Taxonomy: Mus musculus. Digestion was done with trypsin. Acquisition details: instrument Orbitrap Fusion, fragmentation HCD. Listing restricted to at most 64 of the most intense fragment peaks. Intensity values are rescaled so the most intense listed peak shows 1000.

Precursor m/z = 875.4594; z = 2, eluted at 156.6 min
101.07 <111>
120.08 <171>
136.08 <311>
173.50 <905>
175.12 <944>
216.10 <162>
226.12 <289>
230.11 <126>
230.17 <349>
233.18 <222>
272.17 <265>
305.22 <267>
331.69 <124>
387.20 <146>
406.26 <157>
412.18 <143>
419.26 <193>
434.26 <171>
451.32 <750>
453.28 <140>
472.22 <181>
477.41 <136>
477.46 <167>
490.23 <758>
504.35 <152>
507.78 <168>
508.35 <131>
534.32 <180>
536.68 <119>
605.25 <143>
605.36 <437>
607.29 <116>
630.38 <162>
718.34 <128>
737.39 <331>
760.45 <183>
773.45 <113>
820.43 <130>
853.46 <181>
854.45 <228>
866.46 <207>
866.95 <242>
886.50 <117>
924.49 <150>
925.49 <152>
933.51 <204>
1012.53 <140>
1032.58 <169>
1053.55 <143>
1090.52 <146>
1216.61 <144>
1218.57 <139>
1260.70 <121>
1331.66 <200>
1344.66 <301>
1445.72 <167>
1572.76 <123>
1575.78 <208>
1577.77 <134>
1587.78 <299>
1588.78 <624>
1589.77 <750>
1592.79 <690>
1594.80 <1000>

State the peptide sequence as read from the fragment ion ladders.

Precursor record: m/z 875.4594 | charge 2+ | neutral mass 1748.904 Da.

y ladder as read from the C-terminus, with water plus a proton (19.018) as the base:
y1 175.12: +156.10 = R
y 490.23: +315.11 = maybe E + W; order not shown
y 605.25: +115.02 = D
y 718.34: +113.09 = L/I
y 1090.52: +372.18 = an open gap
y 1218.57: +128.05 = Q
y 1331.66: +113.09 = L/I
What remains between the final y ion and the whole peptide (MH+)? 418.25 = N with the terminal +304.21

b ions, from the N-terminus, starting at a proton (1.007):
b1 419.26: +418.25 = N with the terminal +304.21
b 820.43: +401.17 = an open gap
b 933.51: +113.08 = L/I
b 1032.58: +99.07 = V
b 1260.70: +228.12 = maybe D + L/I, or E + V; order not shown

Given the precursor mass, the b ion at 820.43 and the y ion at 1090.52 break bonds that are 160.03 apart: C(+57.02)

The steps fix (+304.21)-NLQC(+57.02)LVLD<gap 315.11>R, where a mass stands for residues that they leave open. L = Leu or Ile.

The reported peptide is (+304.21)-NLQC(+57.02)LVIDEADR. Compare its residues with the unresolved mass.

EAD weighs 315.107, for the gap of 315.11.
Whole peptide: calculated 1748.905 Da, measured 1748.904.

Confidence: firm
Fragment matches: 175.12 y1+, 490.23 y4+, 605.25 y5+, 718.34 y6+, 1090.52 y9+, 1218.57 y10+, 1331.66 y11+, 419.26 b1+, 820.43 b4+, 933.51 b5+, 1032.58 b6+, 1260.70 b8+, 472.22 y4-H2O+, 504.35 a2+, 866.46 parent-H2O++, 866.95 parent-NH3++, 101.07 imm(Q), 305.22 intact tag